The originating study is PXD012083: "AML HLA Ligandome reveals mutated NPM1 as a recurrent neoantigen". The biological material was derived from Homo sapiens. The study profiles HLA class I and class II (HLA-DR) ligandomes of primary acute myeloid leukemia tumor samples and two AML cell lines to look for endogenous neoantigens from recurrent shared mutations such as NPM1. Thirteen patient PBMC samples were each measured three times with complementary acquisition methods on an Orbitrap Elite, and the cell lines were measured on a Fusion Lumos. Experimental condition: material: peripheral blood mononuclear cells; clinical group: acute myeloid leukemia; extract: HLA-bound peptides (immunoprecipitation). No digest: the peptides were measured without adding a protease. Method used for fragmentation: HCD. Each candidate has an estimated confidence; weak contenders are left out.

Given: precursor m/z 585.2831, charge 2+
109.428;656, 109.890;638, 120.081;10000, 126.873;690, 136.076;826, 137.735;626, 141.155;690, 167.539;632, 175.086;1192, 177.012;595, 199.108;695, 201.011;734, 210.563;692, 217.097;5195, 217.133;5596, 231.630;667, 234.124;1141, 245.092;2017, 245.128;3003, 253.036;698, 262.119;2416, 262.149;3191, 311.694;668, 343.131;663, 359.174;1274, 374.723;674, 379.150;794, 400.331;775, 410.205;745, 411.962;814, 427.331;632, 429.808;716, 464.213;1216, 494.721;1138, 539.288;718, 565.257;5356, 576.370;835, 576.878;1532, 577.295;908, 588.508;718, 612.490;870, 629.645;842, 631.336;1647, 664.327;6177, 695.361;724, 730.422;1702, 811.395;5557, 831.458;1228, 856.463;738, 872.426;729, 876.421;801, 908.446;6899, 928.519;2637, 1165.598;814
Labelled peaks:
ion	m/z
y2 +RS	262.149
y4 +SD	464.213
y5 +T	565.257
y6 +V	664.327
y7 +F	811.395
y8 +P	908.446
b2 +FN	262.119
b3 +P	359.174
y2-NH3	245.128
b2-NH3	245.092
a2	234.124
imm F	120.081
Possible peptides:
  FNPFVTSDRS (confident)
Chemical formula: C52H76N14O17; Monoisotopic mass: 1168.5513 Da; Cleavages seen: 6 of 9; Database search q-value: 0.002; Stretches of unproven order: F1-N2, S7-D8, R9-S10